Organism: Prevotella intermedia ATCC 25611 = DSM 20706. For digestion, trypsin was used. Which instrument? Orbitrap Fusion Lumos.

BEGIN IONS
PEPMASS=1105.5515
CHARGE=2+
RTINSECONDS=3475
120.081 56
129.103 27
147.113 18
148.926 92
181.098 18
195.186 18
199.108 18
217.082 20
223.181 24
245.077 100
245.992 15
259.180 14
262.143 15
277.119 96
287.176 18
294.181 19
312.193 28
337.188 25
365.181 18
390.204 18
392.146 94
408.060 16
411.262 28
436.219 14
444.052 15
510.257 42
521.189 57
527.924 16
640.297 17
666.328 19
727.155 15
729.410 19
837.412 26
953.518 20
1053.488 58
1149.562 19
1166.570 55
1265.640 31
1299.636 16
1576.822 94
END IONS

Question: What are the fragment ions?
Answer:
- y1, 147.113
- y2, 262.143
- y4, 510.257
- y7, 837.412
- y9, 1053.488
- y10, 1166.570
- y11, 1265.640
- y14, 1576.822
- b2, 245.077
- b3, 392.146
- b4, 521.189
- y1-H2O, 129.103
- a2, 217.082
- internal-PT-H2O, 181.098
- internal-PT, 199.108
- internal-EF, 277.119
- internal-LPT-H2O, 294.181
- internal-LPT, 312.193
- internal-FEL, 390.204
- internal-PTLV, 411.262
- Imm-F, 120.081

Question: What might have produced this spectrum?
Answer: DEFELPTLVLSENNVTFDK
Confidence in the match: almost certain

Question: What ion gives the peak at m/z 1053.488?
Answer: Peak at m/z 1053.488, assigned y9: the last 9 residues (SENNVTFDK), charge 1+.

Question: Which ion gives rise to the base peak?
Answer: Ion: b2. m/z: 245.077. Corresponds to the first 2 residues (DE), charge 1+.

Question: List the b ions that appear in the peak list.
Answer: b2, b3 and b4.

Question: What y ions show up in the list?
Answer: y1, y2, y4, y7, y9, y10, y11 and y14.